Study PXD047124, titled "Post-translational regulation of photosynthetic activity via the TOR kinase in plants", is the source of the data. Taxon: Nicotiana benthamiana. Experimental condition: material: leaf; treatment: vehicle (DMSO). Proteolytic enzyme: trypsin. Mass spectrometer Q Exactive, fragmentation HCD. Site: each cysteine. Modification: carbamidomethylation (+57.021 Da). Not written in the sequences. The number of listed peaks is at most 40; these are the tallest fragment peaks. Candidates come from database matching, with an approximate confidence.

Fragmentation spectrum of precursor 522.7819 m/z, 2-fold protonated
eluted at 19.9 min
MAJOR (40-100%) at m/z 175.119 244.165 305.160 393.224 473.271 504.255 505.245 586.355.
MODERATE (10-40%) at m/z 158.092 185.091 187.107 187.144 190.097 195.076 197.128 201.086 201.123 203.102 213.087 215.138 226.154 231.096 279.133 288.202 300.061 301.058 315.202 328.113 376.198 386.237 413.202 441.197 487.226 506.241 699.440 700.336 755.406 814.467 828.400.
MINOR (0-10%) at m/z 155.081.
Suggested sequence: ETDLLSAAPK, probability 0.99
Mods: none
Formula: C45H77N11O17
Explained intensity: 38%
Cleavages seen: 7 of 9
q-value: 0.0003
Order not shown by the fragments: E1-T2, P9-K10
Ion assignments:
m/z 203.102: a2+
m/z 213.087: b2-H2O+
m/z 226.154: y2-H2O+
m/z 231.096: b2+
m/z 244.165: y2+
m/z 315.202: y3+
m/z 328.113: b3-H2O+
m/z 386.237: y4+
m/z 441.197: b4-H2O+
m/z 473.271: y5+
m/z 586.355: y6+
m/z 699.440: y7+
m/z 814.467: y8+